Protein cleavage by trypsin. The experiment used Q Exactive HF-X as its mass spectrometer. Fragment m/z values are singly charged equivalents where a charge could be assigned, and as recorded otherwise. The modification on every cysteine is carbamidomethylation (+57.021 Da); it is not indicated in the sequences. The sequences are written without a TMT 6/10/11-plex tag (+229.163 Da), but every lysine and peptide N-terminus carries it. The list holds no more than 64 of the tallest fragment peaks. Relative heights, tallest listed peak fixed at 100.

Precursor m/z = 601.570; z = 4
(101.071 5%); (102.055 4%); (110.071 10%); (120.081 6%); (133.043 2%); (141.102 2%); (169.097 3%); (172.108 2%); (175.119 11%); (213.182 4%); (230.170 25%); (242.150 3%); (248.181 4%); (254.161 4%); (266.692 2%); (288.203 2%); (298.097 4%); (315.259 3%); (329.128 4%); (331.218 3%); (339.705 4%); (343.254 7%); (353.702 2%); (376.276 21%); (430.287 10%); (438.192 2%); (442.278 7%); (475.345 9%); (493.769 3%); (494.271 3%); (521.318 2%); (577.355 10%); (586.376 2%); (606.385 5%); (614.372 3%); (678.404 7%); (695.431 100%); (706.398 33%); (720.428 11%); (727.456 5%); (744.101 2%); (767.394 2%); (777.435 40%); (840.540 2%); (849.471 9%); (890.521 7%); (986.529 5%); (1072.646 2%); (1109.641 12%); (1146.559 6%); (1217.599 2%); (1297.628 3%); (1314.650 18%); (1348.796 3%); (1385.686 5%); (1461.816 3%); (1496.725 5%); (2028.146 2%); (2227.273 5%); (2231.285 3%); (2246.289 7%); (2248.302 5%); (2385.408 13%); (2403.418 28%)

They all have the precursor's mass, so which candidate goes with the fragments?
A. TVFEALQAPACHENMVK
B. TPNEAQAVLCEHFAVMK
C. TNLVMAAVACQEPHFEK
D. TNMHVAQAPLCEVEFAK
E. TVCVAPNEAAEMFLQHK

Result: A, TVFEALQAPACHENMVK. Ion matches (b and y): 17 for A, 4 for B, 2 for C, 2 for D and 3 for E.

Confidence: 99%
What each peak is: Imm-Q = 101.071; Imm-E = 102.055; Imm-H = 110.071; Imm-F = 120.081; Imm-C(cam) = 133.043; int. AP-CO = 141.102; int. AP = 169.097; tag ion = 230.170; int. LQ = 242.150; int. CH = 298.097; int. PAC = 329.128; b(1) = 331.218; y(1) = 376.276; b(2) = 430.287; y(2) = 475.345; y(6)++ = 493.769; y(6)++ iso1 = 494.271; b(3) = 577.355; y(3) = 606.385; a(4) = 678.404; b(4) = 706.398; y(4) = 720.428; b(5) = 777.435; y(5) = 849.471; b(6) = 890.521; y(6) = 986.529; y(7) = 1146.559; y(8) = 1217.599; y(9)-NH3 = 1297.628; y(9) = 1314.650; y(10) = 1385.686; y(11)-NH3 = 1496.725